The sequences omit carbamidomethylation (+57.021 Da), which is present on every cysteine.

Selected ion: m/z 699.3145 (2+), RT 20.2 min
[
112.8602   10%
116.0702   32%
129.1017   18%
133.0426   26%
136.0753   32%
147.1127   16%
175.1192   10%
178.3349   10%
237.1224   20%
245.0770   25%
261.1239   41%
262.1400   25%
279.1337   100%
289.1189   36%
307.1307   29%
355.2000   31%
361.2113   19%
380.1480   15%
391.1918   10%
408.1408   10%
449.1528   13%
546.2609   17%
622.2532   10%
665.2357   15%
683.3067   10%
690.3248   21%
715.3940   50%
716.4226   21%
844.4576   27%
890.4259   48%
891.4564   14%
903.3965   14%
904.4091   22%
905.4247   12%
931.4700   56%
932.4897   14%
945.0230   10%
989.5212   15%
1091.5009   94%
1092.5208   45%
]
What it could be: {"(+42.01)-TYCSEPEKVDK": 0.99}
Modifications: acetylation on the N-terminus
Chemical formula: C59H92N14O23S
Calculated mass: 1396.6180 Da
Share of listed intensity explained: 61%
Bond coverage: 7 of 10
Source protein: Ceruloplasmin (CP, P00450)
Position in protein: 238-248
Taxon: Homo sapiens
Precursor neutral mass: 1396.614 Da
Explained peaks: 147.1127 is y1; 262.1400 is y2; 361.2113 is y3; 715.3940 is y6; 844.4576 is y7; 931.4700 is y8; 1091.5009 is y9; 546.2609 is y9++; 307.1307 is b2; 129.1017 is y1-H2O; 289.1189 is b2-H2O; 449.1528 is b3-H2O; 665.2357 is b5-H2O; 116.0702 is a1; 279.1337 is a2; 355.2000 is internal PEK; 133.0426 is imm. C(cam); 136.0753 is imm. Y

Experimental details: Sample source (organism): Homo sapiens. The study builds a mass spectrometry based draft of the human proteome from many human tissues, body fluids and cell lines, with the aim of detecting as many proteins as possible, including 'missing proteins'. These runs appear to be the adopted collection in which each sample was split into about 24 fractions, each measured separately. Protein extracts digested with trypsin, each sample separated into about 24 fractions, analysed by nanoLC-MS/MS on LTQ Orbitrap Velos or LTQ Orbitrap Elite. Digest: trypsin. Spectra were acquired by HCD fragmentation.